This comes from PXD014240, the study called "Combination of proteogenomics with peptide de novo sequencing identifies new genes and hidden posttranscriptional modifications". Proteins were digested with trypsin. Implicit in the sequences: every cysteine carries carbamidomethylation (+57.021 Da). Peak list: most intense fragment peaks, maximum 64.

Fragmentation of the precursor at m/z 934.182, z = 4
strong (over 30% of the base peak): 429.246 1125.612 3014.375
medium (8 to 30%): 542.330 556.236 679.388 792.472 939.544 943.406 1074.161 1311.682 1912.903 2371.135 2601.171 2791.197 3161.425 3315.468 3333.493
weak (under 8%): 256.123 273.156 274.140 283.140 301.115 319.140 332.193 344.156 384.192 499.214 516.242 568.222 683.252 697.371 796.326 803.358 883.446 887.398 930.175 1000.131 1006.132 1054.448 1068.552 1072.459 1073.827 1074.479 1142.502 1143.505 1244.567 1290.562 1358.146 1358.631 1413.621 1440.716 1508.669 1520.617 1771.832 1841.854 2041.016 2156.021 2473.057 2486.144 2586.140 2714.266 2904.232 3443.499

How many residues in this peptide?
34 residues.

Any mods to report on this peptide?
No modifications to list.

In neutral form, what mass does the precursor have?
It comes to 3732.699 Da, via (m/z − 1.00728) × 4.

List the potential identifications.
TATQNGFGNELDDNTDKAANTDEWGEFLHIPGQK
Match confidence: 99%

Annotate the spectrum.
y4	429.25
y10	1125.61
y27	3014.38
y23	2601.17
y11	1311.68
y5	542.33
y6	679.39
y8	939.54
y28	3161.43
y21	2371.14
b6-17	556.24
y17	1912.90
y30-17	3315.47
y7	792.47
y24	2714.27
y12	1440.72
y22	2486.14
y31-17	3443.50
y18	2041.02
int. PGQ	283.14
b3	274.14
b4-18	384.19
y3	332.19
b5-17	499.21
int. TQN	344.16
y19	2156.02
int. NGF	319.14
b5	516.24
int. GNE	301.12

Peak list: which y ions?
y3, y4, y5, y6, y7, y8, y10, y11, y12, y17, y18, y19, y21, y22, y23, y24, y27 and y28.

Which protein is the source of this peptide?
Vacuolar protein sorting-associated protein 1 (SMACR_04485, A0A8S8ZX08), residues 89 to 122.

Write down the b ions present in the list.
b3 and b5.